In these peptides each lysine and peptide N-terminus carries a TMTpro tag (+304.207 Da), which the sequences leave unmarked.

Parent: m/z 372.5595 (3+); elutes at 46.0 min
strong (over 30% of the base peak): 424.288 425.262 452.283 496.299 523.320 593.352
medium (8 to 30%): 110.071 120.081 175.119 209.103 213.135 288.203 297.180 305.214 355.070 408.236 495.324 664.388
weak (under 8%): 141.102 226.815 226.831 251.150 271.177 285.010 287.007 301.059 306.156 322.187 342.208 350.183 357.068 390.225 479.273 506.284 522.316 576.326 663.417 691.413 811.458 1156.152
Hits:
  FAPAHLR - confident
Formula: C46[13C]7H83N13[15N]2O11
Precursor mass error: -0.5 ppm
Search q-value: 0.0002
Protein match: Putative periplasmic protein YcbB (ycbB, Q6MNQ8)
Measured neutral mass: 1114.657 Da
Fragment matches:
imm. H	110.071
imm. F	120.081
y_1	175.119
int AH	209.103
y_3^2	213.135
int HL	251.150
y_2-NH3	271.177
y_2	288.203
y_5^2	297.180
cleaved tag	305.214
int PAH	306.156
int AHL	322.187
y_3-NH3	408.236
a_1	424.288
y_3	425.262
b_1	452.283
y_4-NH3	479.273
a_2	495.324
y_4	496.299
b_2	523.320
y_5-NH3	576.326
y_5	593.352
a_4	663.417
y_6	664.388
b_4	691.413

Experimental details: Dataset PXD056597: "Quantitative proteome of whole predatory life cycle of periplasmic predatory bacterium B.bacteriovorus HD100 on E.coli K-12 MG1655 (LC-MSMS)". Species sampled: Bdellovibrio bacteriovorus HD100. Recorded for this sample: strain: HD100 and K-12 MG1655; material: cell pellet; genotype: wild type; medium: Ca/HEPES buffer. Proteolytic enzyme: trypsin. Measurements were performed with Orbitrap Fusion Lumos as the instrument.